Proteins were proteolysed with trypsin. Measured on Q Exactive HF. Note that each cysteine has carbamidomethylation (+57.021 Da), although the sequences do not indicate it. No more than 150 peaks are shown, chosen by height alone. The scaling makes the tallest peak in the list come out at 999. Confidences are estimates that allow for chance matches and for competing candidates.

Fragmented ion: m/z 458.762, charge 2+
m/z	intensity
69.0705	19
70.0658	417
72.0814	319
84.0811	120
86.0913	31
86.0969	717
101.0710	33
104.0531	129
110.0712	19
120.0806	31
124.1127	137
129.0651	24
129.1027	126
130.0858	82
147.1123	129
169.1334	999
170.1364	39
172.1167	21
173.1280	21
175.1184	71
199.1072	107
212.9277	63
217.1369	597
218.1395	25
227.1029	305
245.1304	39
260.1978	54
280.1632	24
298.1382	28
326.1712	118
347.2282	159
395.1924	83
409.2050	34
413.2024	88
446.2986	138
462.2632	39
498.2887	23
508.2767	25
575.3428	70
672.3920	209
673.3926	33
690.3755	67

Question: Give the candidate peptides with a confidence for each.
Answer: IMPEVSLK
How sure: very high, 99%

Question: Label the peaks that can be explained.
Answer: 70.0658 imm(P), 72.0814 imm(V), 84.0811 imm(K-NH3), 86.0969 imm(L/I), 104.0531 imm(M), 129.1027 y1-H2O, 130.0858 y1-NH3, 147.1123 y1, 199.1072 internal PE-CO, 217.1369 a2, 218.1395 a2 isotope, 227.1029 internal PE, 245.1304 b2, 260.1978 y2, 326.1712 internal PEV, 347.2282 y3, 413.2024 internal PEVS, 446.2986 y4, 575.3428 y5, 672.3920 y6, 673.3926 y6 isotope